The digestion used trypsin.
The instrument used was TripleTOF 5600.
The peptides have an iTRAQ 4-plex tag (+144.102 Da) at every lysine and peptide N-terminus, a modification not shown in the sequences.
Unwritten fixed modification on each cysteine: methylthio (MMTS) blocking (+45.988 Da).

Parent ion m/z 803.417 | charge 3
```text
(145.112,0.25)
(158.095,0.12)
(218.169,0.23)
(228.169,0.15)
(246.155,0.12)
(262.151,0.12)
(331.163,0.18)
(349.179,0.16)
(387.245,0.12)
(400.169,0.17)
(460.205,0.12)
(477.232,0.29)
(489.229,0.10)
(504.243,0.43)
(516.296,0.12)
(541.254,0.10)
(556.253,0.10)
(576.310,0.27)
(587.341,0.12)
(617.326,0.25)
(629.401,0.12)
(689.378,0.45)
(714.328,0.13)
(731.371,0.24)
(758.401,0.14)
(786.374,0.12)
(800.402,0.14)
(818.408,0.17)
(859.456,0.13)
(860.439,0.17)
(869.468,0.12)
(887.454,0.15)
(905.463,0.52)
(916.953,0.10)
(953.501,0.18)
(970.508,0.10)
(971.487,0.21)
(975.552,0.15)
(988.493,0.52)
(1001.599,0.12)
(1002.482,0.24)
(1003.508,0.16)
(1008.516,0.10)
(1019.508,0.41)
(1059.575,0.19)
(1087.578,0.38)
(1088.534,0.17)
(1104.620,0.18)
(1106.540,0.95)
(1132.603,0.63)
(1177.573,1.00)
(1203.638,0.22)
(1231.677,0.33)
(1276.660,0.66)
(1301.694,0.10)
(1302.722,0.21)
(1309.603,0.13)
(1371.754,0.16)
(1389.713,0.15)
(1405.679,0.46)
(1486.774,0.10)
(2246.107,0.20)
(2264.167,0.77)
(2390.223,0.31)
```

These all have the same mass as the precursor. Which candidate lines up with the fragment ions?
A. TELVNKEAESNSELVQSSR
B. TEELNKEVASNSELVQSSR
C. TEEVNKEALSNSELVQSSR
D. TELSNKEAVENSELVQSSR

Final answer: B, TEELNKEVASNSELVQSSR. Matching the b and y ions to the spectrum gives 10 for A, 17 for B, 10 for C and 7 for D.

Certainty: secure
Explained peaks: y1-NH3 158.095; b1 246.155; y2 262.151; y3 349.179; internal NK 387.245; b3 504.243; y5 576.310; b4 617.326; b5 731.371; b13(2+) 860.439; y8-H2O 887.454; y8 905.463; y9-NH3 1002.482; y17-H2O(2+) 1008.516; y9 1019.508; y10-H2O 1088.534; a7 1104.620; y10 1106.540; b7 1132.603; y11 1177.573; b8 1231.677; y12 1276.660; b9 1302.722; b10-H2O 1371.754; y13 1405.679; b11-NH3 1486.774